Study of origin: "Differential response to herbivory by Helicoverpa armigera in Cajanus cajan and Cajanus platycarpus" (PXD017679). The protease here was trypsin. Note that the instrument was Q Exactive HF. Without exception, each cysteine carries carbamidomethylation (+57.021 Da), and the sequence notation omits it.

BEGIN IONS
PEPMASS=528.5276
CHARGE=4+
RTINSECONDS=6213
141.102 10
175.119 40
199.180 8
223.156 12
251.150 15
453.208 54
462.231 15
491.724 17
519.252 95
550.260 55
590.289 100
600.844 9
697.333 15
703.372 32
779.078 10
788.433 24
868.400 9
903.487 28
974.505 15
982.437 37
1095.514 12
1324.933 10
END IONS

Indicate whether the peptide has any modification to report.
Negative.

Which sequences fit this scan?
HLSDPFGNNLLTVIAGSAER - confident

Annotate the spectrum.
- 590.289: y6
- 519.252: y5
- 550.260: b5
- 453.208: b4
- 175.119: y1
- 982.437: b9
- 703.372: y7
- 903.487: y9
- 491.724: b9^2+
- 697.333: b6
- 462.231: y4
- 251.150: b2
- 1095.514: b10
- 223.156: a2
- 868.400: b8

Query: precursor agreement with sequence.
The m/z should be 528.5275 in theory, so the error is +0.3 ppm.

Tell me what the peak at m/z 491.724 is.
Ion b9^2+ is the peak at m/z 491.724: the first 9 residues (HLSDPFGNN), charge 2+.

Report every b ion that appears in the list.
b2, b4, b5, b6, b8, b9 and b10.

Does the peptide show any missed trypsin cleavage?
None.